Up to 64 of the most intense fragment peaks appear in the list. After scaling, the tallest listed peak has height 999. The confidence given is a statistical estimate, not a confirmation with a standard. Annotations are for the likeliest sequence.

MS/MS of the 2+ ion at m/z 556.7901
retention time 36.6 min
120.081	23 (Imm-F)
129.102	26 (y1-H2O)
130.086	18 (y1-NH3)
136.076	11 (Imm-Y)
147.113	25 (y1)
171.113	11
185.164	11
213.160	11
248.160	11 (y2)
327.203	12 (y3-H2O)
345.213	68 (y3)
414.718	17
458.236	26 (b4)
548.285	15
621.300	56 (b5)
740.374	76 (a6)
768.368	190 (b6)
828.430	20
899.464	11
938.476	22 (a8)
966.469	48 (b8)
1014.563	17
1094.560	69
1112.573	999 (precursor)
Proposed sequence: RTAEYFPTK
Confidence: near certain, 99%
Modifications: none; Matched intensity: 90%; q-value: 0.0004; Protein: Inactive glycosyltransferase 25 family member 3 (CERCAM, Q5T4B2); Residues: 192-200; Neutral mass: 1111.566 Da; Residues whose order the peaks leave open: R1-E4

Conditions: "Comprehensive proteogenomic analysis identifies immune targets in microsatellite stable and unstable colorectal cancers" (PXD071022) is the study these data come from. Species sampled: Homo sapiens. Sample details: material: primary tumor tissue (colon); clinical group: colorectal adenocarcinoma; extract: HLA class I peptides (W6/32 immunoprecipitation). Data were acquired on peptides that had not been treated with a protease. Instrument = Orbitrap Ascend.